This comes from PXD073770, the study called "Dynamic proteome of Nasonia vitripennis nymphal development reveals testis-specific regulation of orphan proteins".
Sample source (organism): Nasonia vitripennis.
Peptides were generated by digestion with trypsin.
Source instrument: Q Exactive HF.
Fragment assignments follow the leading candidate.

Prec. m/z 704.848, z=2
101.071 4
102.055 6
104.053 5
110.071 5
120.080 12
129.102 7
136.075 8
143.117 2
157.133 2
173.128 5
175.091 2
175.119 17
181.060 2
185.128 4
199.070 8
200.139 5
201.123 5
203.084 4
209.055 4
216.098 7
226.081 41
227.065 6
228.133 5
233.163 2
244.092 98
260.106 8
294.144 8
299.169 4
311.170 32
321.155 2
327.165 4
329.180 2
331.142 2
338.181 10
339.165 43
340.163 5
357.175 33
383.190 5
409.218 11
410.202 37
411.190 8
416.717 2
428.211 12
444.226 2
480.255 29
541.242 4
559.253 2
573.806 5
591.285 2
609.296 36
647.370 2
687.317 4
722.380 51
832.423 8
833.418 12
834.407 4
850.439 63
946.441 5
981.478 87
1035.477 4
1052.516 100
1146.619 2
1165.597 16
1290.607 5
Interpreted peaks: immonium Q (101.071), a1 (102.055), immonium M (104.053), immonium Y (136.075), internal IA-28 (157.133), internal AM-28 (175.091), y1 (175.119), internal IA (185.128), internal NI-28 (200.139), internal AM (203.084), a2 (216.098), b2-18 (226.081), b2-17 (227.065), internal NI (228.133), b2 (244.092), internal MQ (260.106), internal NIA (299.169), y2-17 (321.155), a3 (329.180), internal AMQ (331.142), y2 (338.181), b3-18 (339.165), b3 (357.175), y3 (409.218), b4-18 (410.202), b4-17 (411.190), y7-18^2 (416.717), b4 (428.211), internal IAMQ (444.226), y4 (480.255), b5-18 (541.242), b5 (559.253), y5-18 (591.285), y5 (609.296), y6 (722.380), y7-18 (832.423), y7-17 (833.418), y7 (850.439), y8 (981.478), y9 (1052.516), y10 (1165.597)
Peptide matches:
#1 ENIAMQLEAAYR (prob. 99%)
Modified residues: none
Backbone bonds with an ion: 10 of 11
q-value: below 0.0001
Protein: ATP synthase subunit b (100124008, A0A7M6UW33)
Position in protein: 161-172
Taxon: Nasonia vitripennis
Order taken from the database: E1-N2